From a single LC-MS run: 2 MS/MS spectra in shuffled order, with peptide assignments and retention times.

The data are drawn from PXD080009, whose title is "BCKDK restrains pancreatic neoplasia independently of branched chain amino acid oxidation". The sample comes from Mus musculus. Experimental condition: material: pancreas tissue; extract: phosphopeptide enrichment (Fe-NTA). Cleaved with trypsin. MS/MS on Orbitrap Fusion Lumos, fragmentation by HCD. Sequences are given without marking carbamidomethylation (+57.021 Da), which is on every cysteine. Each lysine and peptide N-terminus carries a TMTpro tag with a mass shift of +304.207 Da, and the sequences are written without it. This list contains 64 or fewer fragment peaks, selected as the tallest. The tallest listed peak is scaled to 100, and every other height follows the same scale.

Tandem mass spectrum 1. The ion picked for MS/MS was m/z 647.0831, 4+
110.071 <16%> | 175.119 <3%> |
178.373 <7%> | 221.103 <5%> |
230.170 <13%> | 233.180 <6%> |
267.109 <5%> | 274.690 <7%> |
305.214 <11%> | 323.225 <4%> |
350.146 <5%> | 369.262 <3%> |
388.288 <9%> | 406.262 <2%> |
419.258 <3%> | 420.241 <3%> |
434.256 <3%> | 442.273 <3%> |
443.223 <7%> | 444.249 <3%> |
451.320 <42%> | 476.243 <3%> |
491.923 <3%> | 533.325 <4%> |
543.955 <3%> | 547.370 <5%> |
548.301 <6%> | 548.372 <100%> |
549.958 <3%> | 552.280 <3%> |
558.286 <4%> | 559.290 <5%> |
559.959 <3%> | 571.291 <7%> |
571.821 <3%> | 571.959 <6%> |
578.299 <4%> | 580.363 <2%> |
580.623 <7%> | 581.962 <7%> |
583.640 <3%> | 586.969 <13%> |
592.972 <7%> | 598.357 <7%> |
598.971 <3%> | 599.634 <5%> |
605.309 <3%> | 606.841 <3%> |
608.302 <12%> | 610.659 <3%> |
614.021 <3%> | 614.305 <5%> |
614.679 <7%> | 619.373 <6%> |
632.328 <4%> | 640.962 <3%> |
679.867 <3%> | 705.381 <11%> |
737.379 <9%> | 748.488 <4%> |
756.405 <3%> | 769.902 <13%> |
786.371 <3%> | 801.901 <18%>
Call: EM[Oxidation]EKS[Phospho]FDEHTVPK
Reliability: almost certain
Fragment ions: 110.071 -> H immonium | 267.109 -> int. EH | 274.690 -> y2 2+ | 305.214 -> cleaved tag | 406.262 -> a1 | 434.256 -> b1 | 451.320 -> y1 | 548.372 -> y2 | 571.821 -> b4 2+ | 679.867 -> b6-H3PO4 2+ | 737.379 -> b7-H3PO4 2+ | 748.488 -> y4 | 786.371 -> b7 2+ | 801.901 -> b8-H3PO4 2+
tR = 74.1 min

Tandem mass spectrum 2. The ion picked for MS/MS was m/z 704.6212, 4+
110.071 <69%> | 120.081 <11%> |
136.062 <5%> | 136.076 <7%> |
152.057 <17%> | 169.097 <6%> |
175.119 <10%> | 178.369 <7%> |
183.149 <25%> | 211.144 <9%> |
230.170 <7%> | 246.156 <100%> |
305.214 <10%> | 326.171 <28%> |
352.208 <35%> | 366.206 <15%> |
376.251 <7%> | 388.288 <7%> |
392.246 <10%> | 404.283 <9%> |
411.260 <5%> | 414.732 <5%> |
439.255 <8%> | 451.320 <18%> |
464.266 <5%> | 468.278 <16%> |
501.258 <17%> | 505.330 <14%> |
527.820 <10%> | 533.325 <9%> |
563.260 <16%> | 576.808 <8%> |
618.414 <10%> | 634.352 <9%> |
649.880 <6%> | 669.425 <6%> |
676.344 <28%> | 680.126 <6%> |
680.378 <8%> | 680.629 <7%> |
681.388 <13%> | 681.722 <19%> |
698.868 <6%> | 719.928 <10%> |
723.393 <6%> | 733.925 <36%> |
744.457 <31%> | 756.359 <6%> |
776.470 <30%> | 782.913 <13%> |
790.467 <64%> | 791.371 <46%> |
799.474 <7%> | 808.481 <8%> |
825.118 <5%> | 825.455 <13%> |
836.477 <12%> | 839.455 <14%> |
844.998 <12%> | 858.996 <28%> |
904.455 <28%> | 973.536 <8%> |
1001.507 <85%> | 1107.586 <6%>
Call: SIIGS[Phospho]PGRPFPALHPLDIMADAR
Reliability: almost certain
Fragment ions: 110.071 -> H immonium | 120.081 -> F immonium | 169.097 -> int. PA | 175.119 -> y1 | 183.149 -> int. PL-CO | 211.144 -> int. PL | 246.156 -> y2 | 305.214 -> cleaved tag | 326.171 -> int. PLD | 392.246 -> b1 | 439.255 -> int. PLDI | 501.258 -> y9 2+ | 505.330 -> b2 | 527.820 -> b8-H3PO4 2+ | 563.260 -> y5 | 576.808 -> b8 2+ | 618.414 -> b3 | 649.880 -> b10-H3PO4 2+ | 676.344 -> y6 | 680.126 -> precursor-H3PO4 4+ | 680.378 -> precursor-H3PO4 4+ 13C | 680.629 -> precursor-H3PO4 4+ 13C2 | 698.868 -> b10 2+ | 733.925 -> b12-H3PO4 2+ | 744.457 -> b5-H3PO4 | 782.913 -> b12 2+ | 790.467 -> b13-H3PO4 2+ | 791.371 -> y7 | 839.455 -> b13 2+ | 858.996 -> b14-H3PO4 2+ | 904.455 -> y8 | 1001.507 -> y9
tR = 149.9 min